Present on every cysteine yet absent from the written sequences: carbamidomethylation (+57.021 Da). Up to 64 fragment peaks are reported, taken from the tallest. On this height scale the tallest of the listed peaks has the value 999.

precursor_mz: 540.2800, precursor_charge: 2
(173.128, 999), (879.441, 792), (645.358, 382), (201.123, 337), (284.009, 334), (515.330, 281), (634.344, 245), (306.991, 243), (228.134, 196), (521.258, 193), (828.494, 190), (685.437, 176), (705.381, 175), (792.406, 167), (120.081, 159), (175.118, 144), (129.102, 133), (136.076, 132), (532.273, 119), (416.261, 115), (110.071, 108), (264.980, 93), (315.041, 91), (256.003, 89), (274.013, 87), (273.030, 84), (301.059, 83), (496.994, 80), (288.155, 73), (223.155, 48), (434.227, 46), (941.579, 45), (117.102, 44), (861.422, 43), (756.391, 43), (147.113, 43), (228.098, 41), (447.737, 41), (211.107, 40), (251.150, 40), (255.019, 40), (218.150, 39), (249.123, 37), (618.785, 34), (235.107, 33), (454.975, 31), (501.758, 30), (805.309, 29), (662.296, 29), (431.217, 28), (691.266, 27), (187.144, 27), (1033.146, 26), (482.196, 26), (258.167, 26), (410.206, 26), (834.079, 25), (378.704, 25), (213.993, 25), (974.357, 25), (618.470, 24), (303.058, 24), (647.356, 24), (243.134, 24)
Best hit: SLSSALSSEAK
ID confidence: 0.99
Modified residues: none
Calculated mass: 1078.5506 Da
Cleavages seen: 8 of 10
From protein: THO complex subunit 6 (THOC6, Q86W42)
Measured neutral mass: 1078.545 Da
Order taken from the database: S1-L2, S8-E9
Fragment ions: a2 at 173.128; y9 at 879.441; b2 at 201.123; y6 at 634.344; y5 at 521.258; y7 at 705.381; y8 at 792.406; y1-18 at 129.102; b3 at 288.155; y4 at 434.227; y9-18 at 861.422; y1 at 147.113; y2 at 218.150; y9-18(2+) at 431.217

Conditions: The sample analysed here came from Homo sapiens. Ions fragmented via HCD.